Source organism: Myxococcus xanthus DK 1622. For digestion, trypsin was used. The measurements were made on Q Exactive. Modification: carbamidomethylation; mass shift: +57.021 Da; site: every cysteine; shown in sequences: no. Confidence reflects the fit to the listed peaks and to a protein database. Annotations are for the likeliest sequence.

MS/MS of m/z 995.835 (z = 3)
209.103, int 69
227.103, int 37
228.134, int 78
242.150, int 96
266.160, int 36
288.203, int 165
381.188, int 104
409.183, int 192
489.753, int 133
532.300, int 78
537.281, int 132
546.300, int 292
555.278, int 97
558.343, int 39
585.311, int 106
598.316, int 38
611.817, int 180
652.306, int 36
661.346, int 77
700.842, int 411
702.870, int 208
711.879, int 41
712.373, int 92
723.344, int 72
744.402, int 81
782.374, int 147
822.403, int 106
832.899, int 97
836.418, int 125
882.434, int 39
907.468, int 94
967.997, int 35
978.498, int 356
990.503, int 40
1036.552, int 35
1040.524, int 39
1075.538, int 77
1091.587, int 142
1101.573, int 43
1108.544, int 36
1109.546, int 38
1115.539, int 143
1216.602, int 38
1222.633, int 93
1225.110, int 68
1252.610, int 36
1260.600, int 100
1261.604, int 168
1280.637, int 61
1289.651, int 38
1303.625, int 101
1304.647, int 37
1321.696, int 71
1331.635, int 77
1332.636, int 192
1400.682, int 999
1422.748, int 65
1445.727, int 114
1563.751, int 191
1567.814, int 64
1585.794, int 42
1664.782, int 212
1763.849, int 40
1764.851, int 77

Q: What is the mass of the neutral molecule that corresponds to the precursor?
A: The value is 2984.483 Da, the product of (m/z − 1.00728) and 3.

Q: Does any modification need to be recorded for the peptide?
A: No, none to report.

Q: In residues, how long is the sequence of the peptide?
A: The peptide is 27 residues long.

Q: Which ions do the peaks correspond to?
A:
y12+ 1400.68
y12++ 700.84
b10+ 978.50
b11++ 546.30
y14+ 1664.78
b14-H2O++ 702.87
b4+ 409.18
y13+ 1563.75
b12++ 611.82
y2+ 288.20
y13++ 782.37
y9+ 1115.54
b11+ 1091.59
b10++ 489.75
b5+ 537.28
b8+ 836.42
y6+ 822.40
a4+ 381.19
y11+ 1303.63
y14++ 832.90
b9+ 907.47
b12+ 1222.63
b13++ 661.35
y19++ 1075.54
y15+ M+1 1764.85
b7+ 723.34
b13+ 1321.70
int AH 209.10
y22++ 1225.11
b14+ 1422.75
b15-H2O+ 1567.81
y23-NH3++ 1280.64
b15+ 1585.79
b14++ 711.88
y15+ 1763.85
y15++ 882.43
y10+ 1216.60
b13-NH3+ 1304.65
b6+ 652.31
int HK 266.16

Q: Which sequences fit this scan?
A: {"AEAHKDALAALMVTYPSTHGVFEEEIR": "99%"}

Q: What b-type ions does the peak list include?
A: b4, b5, b6, b7, b8, b9, b10, b11, b12, b13, b14 and b15.

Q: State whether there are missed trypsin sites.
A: 1, namely after K5.